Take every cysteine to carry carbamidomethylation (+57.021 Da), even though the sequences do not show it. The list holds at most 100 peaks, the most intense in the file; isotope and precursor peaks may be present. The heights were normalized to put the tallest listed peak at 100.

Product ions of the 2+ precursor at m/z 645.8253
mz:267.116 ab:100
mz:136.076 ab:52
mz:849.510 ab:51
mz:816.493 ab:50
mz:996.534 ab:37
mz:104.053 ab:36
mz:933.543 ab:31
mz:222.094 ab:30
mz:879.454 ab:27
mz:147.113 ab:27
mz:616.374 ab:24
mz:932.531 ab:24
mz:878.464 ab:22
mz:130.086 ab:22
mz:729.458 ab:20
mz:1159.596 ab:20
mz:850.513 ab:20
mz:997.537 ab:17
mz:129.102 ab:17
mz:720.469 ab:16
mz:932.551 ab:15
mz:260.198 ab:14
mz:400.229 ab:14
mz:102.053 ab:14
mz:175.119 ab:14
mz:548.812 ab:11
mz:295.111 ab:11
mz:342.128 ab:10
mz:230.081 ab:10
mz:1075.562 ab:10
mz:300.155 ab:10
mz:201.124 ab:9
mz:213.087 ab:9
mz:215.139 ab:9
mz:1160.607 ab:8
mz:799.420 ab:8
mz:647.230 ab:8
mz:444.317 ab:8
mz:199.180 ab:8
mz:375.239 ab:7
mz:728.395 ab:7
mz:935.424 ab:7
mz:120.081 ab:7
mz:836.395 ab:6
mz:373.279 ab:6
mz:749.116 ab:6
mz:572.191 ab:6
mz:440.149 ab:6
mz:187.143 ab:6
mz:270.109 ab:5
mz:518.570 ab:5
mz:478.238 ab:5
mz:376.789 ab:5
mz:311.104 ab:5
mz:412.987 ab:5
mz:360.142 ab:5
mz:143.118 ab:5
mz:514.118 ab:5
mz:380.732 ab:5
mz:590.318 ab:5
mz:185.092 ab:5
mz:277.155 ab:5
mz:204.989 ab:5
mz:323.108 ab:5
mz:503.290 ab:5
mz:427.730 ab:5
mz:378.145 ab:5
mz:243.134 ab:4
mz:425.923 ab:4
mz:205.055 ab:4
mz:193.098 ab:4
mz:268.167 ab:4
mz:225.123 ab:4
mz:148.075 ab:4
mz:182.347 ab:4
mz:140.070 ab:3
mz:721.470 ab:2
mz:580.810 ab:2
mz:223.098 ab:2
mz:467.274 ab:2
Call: MYM[+15.9949]EYLALIK
Est. probability: 99%
PTMs: oxidation on M3 | Elemental formula: C60H95N11O16S2 | Calculated monoisotopic mass: 1289.6400 Da | Mass error: -3.0 ppm | Explained intensity: 48% | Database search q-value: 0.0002
Identified fragments: 102.053 = immonium E; 104.053 = immonium M; 129.102 = y1-H2O; 130.086 = y1-NH3; 136.076 = immonium Y; 147.113 = y1; 260.198 = y2; 267.116 = a2; 277.155 = internal YL; 295.111 = b2; 311.104 = internal YM[+15.9949]; 373.279 = y3; 378.145 = b3-CH4SO; 440.149 = internal YM[+15.9949]E; 444.317 = y4; 720.469 = y6; 721.470 = y6 M+1; 849.510 = y7; 850.513 = y7 M+1; 996.534 = y8; 997.537 = y8 M+1; 1159.596 = y9; 1160.607 = y9 M+1

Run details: Sample from Drosophila melanogaster. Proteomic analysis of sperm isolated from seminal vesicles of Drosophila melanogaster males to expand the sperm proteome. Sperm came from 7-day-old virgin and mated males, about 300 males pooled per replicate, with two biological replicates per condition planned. Recorded for this sample: strain: w1118; material: sperm from seminal vesicles; time: 7 days old; medium: cornmeal medium. Proteolysis: trypsin. Instrument for these spectra: Q Exactive.